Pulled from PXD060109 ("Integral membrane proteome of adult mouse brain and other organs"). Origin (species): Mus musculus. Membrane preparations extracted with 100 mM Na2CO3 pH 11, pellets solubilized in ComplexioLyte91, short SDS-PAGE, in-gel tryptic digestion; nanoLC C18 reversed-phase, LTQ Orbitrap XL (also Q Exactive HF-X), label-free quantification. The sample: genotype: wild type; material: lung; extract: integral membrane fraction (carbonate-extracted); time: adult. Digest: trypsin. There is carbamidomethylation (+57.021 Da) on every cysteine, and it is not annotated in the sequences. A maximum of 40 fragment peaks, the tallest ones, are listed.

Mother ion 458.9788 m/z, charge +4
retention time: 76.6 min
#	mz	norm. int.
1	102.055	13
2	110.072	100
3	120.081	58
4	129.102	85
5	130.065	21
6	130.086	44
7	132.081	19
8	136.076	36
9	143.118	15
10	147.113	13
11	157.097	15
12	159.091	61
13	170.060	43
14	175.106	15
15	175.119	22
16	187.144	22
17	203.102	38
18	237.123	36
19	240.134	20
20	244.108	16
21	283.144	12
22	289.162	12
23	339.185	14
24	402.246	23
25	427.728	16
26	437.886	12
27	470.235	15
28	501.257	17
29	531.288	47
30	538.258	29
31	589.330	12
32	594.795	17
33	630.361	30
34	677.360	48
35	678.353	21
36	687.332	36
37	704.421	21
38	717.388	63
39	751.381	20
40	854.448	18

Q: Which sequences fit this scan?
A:
1. TTEKGWEFHSVELNR | 0.99

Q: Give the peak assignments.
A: 102.055: Imm-E, 110.072: Imm-H, 120.081: Imm-F, 159.091: Imm-W, 175.106: a(2), 175.119: y(1), 203.102: b(2), 244.108: internal GW, 289.162: y(2), 402.246: y(3), 427.728: y(7)^2, 501.257: y(8)^2, 531.288: y(4), 630.361: y(5), 687.332: y(11)^2, 717.388: y(6), 751.381: y(12)^2, 854.448: y(7)

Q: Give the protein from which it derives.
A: Isoform 2 of Endosome/lysosome-associated apoptosis and autophagy regulator 1 (Elapor1, A2AFS3-2), residues 121 to 135.

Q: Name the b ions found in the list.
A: b2.

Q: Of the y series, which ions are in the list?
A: y1, y2, y3, y4, y5, y6, y7, y8, y11 and y12.

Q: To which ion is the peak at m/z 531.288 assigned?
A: The signal at m/z 531.288 is annotated y(4): the last 4 residues (ELNR), charge 1+.